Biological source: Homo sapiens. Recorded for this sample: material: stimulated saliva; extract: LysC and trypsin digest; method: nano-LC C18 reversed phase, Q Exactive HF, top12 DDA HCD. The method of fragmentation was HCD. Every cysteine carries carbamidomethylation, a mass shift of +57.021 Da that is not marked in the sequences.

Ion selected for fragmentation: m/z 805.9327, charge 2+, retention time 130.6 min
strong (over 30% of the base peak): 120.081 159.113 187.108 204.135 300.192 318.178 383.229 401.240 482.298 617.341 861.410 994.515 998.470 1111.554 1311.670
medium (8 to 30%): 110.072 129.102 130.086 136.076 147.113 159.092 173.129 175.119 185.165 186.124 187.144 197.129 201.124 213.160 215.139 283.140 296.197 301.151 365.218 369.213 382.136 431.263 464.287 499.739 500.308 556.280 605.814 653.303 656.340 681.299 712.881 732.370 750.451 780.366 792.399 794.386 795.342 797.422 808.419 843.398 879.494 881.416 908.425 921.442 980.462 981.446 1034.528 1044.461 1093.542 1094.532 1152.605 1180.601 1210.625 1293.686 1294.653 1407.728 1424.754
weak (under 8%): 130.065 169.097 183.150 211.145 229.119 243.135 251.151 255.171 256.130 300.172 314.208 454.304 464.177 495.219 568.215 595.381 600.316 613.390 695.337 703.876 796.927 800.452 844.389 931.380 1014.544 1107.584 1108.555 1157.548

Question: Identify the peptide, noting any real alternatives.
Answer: SVLTVLHQ[Deamidated]DWLNGK
Probability correct: 99%

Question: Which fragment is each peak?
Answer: 998.47 -> y8, 187.11 -> b2, 1111.55 -> y9, 159.11 -> a2, 383.23 -> b4-H2O, 994.52 -> b9, 204.14 -> y2, 318.18 -> y3, 617.34 -> y5, 482.30 -> b5-H2O, 861.41 -> y7, 1311.67 -> y11, 401.24 -> b4, 300.19 -> b3, 215.14 -> int(LT), 499.74 -> y8 2+, 1210.63 -> y10, 129.10 -> y1-H2O, 732.37 -> y6, 147.11 -> y1, 712.88 -> y12 2+, 1180.60 -> b10, 301.15 -> y3-NH3, 981.45 -> y8-NH3, 110.07 -> imm. H, 656.34 -> y11 2+, 1407.73 -> b12, 296.20 -> int(VLT-H2O), 556.28 -> y9 2+, 201.12 -> int(TV), 431.26 -> y4, 1094.53 -> y9-NH3, 1293.69 -> b11, 1152.61 -> a10, 1424.75 -> y12, 173.13 -> int(TV-CO), 130.09 -> y1-NH3, 159.09 -> imm. W, 187.14 -> int(LT-CO), 1294.65 -> y11-NH3, 186.12 -> y2-H2O, 213.16 -> int(VL), 382.14 -> int(HQ[Deamidated]D), 797.42 -> parent-NH3 2+, 197.13 -> int(LT-H2O), 1093.54 -> y9-H2O, 750.45 -> b7, 185.17 -> int(VL-CO), 500.31 -> b5, 605.81 -> y10 2+, 879.49 -> b8, 980.46 -> y8-H2O, 843.40 -> y7-H2O, 796.93 -> parent-H2O 2+, 495.22 -> int(LHQ[Deamidated]D), 568.22 -> int(HQ[Deamidated]DW), 703.88 -> y12-H2O 2+, 844.39 -> y7-NH3, 314.21 -> int(VLT), 251.15 -> int(LH), 595.38 -> b6-H2O, 169.10 -> b2-H2O, 613.39 -> b6, 300.17 -> int(WL), 600.32 -> y5-NH3

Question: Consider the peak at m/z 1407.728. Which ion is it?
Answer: m/z 1407.728 = b12; the first 12 residues (SVLTVLHQDWLN), charge 1+.